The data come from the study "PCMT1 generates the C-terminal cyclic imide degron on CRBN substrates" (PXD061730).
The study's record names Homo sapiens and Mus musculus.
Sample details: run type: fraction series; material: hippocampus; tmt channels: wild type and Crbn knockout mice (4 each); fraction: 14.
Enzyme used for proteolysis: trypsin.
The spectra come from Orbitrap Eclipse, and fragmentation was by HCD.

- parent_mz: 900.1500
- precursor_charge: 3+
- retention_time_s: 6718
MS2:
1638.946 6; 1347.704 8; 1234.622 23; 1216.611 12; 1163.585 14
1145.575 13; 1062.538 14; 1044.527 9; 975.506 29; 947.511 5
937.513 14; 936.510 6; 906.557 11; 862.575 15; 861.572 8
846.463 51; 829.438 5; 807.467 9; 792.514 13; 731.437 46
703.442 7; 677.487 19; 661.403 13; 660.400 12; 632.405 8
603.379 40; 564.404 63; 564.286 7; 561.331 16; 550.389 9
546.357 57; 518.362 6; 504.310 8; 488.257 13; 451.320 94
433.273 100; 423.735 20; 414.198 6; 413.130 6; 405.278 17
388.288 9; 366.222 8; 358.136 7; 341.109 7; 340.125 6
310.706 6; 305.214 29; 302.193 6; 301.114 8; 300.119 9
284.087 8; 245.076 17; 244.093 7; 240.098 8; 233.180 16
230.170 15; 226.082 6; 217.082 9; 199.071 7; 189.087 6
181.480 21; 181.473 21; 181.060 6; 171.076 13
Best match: [TMTpro]-QLGQDESTAITSEQNDILK[TMTpro]
Match probability: 99%
Mods: a TMTpro tag on the N-terminus and a TMTpro tag on K19 | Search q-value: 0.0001 | Organism: Mus musculus
Peaks accounted for:
451.32 y1
564.40 y2
677.49 y3
792.51 y4
906.56 y5
433.27 b1
546.36 b2
603.38 b3
731.44 b4
846.46 b5
975.51 b6
1062.54 b7
1163.59 b8
1234.62 b9
1347.70 b10
829.44 b5-NH3
1044.53 b7-H2O
1145.58 b8-H2O
1216.61 b9-H2O
405.28 a1
518.36 a2
703.44 a4
947.51 a6
171.08 int(ST-H2O)
189.09 int(ST)
199.07 int(ES-H2O)
217.08 int(ES)
244.09 int(QD)
245.08 int(DE)
301.11 int(GQD)
358.14 int(QND)
414.20 int(LGQD)
305.21 tag ion
Probably mixed in: [TMTpro]-QAGVFEPTIVK[TMTpro], 2+, precursor 899.04. Ions: b2 504.31, y2 550.39, b3 561.33, b4 660.40, b5 807.47, y5 861.57, b6 936.51